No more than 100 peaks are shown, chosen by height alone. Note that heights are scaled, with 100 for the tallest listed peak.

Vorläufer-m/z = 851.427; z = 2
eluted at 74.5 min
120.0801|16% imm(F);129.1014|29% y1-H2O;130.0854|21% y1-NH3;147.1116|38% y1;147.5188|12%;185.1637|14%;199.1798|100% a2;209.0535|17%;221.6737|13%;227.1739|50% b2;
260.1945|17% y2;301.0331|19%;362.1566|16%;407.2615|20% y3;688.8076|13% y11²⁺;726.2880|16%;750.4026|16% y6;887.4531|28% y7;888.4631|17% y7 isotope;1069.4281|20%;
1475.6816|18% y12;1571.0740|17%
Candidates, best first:
#1 IIVDENMHDIDFLK (confident)
Mods: none
Calculated monoisotopic mass: 1700.8444 Da
Matched intensity: 73%
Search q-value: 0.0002
Precursor neutral mass: 1700.839 Da

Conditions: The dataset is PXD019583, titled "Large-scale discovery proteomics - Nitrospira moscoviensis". organism=Nitrospira moscoviensis. Experimental condition: run type: fraction series; strain: M-1; genome: NZ_CP011801.1; material: cells; medium: NOB mineral salts medium with nitrite; setting: membrane bioreactor, steady state; extract: soluble protein fraction, high pH reversed-phase fractionated; fraction: high pH fraction 5. For digestion, trypsin was used. Spectra were acquired on Q Exactive.